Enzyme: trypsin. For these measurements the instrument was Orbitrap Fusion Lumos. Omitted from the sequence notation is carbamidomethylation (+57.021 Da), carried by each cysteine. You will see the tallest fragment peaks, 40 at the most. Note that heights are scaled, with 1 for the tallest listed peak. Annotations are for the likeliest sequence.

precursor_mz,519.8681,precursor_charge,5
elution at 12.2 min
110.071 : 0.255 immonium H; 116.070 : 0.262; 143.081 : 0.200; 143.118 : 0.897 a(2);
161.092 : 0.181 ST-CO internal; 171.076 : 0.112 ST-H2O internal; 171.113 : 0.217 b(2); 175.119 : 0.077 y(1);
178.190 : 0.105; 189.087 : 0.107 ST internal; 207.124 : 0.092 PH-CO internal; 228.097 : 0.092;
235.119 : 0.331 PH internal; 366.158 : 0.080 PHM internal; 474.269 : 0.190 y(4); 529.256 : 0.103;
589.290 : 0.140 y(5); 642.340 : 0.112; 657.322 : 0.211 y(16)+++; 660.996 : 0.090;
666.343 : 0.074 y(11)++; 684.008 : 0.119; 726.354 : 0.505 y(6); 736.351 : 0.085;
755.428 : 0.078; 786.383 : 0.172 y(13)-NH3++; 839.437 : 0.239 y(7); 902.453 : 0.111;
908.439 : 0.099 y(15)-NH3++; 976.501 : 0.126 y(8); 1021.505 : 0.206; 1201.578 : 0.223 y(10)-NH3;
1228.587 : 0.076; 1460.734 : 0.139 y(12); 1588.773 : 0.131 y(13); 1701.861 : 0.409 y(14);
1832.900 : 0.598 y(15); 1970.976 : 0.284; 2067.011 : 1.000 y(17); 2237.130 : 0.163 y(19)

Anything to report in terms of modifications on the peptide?
None.

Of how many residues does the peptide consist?
A total of 23 residues.

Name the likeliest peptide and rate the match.
  AVSTGLPHMIQELQNHIHDEGLR (prob. 99%)

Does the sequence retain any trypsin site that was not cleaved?
Count: 0.

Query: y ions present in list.
y1, y4, y5, y6, y7, y8, y11, y12, y13, y14, y15, y16, y17 and y19.

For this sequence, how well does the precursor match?
Compared with the calculated m/z (519.8677), the error amounts to +0.7 ppm.